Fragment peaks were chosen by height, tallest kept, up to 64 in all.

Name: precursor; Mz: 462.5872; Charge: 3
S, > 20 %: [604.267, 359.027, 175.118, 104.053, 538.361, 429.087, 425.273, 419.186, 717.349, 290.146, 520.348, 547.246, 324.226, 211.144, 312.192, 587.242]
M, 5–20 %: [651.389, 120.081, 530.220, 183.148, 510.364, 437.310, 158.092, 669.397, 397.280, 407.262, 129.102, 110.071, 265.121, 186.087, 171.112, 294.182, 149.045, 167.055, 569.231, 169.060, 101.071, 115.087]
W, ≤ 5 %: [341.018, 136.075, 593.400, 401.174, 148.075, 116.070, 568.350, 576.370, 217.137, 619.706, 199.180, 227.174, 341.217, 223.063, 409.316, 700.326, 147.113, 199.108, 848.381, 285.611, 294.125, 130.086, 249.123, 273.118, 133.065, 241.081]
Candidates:
#1 TPLLLMLGQEDR | 0.99
PTMs: none; Formula: C60H104N16O19S; Error: +1.0 ppm; Share of listed intensity explained: 72%; Bonds covered: 10 of 11; Protein match: Acylamino-acid-releasing enzyme (APEH, P13798); Neutral mass: 1384.740 Da
Peak annotations:
101.071  imm(Q)
104.053  imm(M)
158.092  y1-NH3
171.112  a2
175.118  y1
183.148  int PL-CO
186.087  int GQ
199.108  b2
199.180  int LL-CO
211.144  int PL
227.174  int LL
265.121  y4-H2O++
273.118  y2-NH3
290.146  y2
294.125  y5-NH3++
294.182  b3-H2O
312.192  b3
324.226  int PLL
397.280  a4
401.174  y3-H2O
407.262  b4-H2O
419.186  y3
425.273  b4
437.310  int PLLL
510.364  a5
520.348  b5-H2O
530.220  y4-NH3
538.361  b5
547.246  y4
568.350  int PLLLM
587.242  y5-NH3
604.267  y5
651.389  b6-H2O
669.397  b6
700.326  y6-NH3
717.349  y6
848.381  y7

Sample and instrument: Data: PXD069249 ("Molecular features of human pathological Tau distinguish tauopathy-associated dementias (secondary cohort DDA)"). Sample organism: Homo sapiens. The sample: material: brain tissue, Brodmann area 39; extract: sarkosyl-insoluble fraction; clinical group: progressive supranuclear palsy. enzyme=trypsin. For these measurements the instrument was Q Exactive HF and fragmentation was done by HCD.